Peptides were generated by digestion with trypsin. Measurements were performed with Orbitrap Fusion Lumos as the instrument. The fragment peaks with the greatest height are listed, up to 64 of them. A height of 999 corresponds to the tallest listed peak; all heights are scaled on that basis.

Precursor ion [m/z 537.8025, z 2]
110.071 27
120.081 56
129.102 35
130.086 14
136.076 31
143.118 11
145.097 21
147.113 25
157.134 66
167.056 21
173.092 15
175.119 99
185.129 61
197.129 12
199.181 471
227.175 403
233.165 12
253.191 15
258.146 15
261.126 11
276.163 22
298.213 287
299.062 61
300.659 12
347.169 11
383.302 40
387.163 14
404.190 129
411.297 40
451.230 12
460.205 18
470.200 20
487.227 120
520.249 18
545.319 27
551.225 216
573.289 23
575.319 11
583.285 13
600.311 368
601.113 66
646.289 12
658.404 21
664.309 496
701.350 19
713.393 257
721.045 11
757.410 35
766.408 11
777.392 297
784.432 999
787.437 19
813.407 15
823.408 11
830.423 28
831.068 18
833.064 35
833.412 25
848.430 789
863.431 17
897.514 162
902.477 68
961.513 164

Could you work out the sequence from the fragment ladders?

Precursor neutral mass is 1073.590 Da (m/z 537.8025, charge state 2+).

In the y series, reading runs from the C-terminus and begins at water plus a proton (19.018):
y1 175.119: +156.101 = R
y3 347.169: +172.050 = possibly D + G (order not shown)
y4 404.190: +57.021 = G
y5 551.225: +147.035 = M(+15.99)
y6 664.309: +113.084 = L/I
y7 777.392: +113.083 = L/I
y8 848.430: +71.038 = A
y9 961.513: +113.083 = L/I
Beyond the last y ion, up to the whole peptide (MH+): 113.08 = L/I

The b series goes from the N-terminus, and its starting value is a proton (1.007):
b2 227.175: +226.168 = perhaps L/I + L/I
b3 298.213: +71.038 = A
b4 411.297: +113.084 = L/I

Putting the steps together: LLALLM[+15.9949]G[gap 172.050]R. This is not a full sequence. Each L may be isoleucine.

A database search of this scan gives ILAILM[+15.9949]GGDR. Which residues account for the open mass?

Gap 172.050 -> GD (172.048)
The peptide's calculated mass is 1073.590 Da.

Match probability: 99%
Identified fragments: int LA-CO at 157.134 | y1 at 175.119 | int LA at 185.129 | a2 at 199.181 | b2 at 227.175 | int LM[+15.9949] at 261.126 | b3 at 298.213 | y3 at 347.169 | a4 at 383.302 | y4-NH3 at 387.163 | y4 at 404.190 | b4 at 411.297 | y5-CH4SO at 487.227 | y5 at 551.225 | y6-CH4SO at 600.311 | y6 at 664.309 | y7-CH4SO at 713.393 | y7 at 777.392 | y8-CH4SO at 784.432 | y8-H2O at 830.423 | y8 at 848.430 | y9-CH4SO at 897.514 | y9 at 961.513